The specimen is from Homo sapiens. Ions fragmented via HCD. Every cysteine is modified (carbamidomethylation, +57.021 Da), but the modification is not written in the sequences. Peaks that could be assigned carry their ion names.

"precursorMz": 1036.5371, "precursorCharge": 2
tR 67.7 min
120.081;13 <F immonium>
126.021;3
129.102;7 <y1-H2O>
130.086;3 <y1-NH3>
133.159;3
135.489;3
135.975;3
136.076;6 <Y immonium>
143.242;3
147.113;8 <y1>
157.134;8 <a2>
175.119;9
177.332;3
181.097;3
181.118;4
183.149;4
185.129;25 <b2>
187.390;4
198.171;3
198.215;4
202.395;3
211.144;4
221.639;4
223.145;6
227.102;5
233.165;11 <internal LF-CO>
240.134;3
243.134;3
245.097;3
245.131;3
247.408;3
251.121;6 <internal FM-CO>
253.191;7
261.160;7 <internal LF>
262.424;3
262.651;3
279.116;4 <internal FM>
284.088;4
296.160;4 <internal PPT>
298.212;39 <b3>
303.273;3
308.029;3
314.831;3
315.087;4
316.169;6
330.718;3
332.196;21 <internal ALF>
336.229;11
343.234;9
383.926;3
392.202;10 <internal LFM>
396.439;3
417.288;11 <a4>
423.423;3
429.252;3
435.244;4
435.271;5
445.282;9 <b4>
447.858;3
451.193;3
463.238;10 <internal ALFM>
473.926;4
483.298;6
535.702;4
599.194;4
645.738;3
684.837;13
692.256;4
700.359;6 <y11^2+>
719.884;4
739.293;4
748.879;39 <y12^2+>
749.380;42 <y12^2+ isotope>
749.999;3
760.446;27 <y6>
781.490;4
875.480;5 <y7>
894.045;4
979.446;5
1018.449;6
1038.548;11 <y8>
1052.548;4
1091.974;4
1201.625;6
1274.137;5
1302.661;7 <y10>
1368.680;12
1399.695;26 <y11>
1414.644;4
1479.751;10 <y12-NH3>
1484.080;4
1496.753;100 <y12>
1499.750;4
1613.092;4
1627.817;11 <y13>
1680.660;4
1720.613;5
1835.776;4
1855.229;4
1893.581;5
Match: LALFMPPTYYDAWSLRK
Chance of being right: 99%
Other contenders: none found
Mods: none
Elemental formula: C100H146N22O24S
Calculated mass: 2071.0601 Da
Error: -0.2 ppm
Share of listed intensity explained: 61%
Bond coverage: 10 of 16
From protein: Annexin A7 (ANXA7, P20073)
Organism: Homo sapiens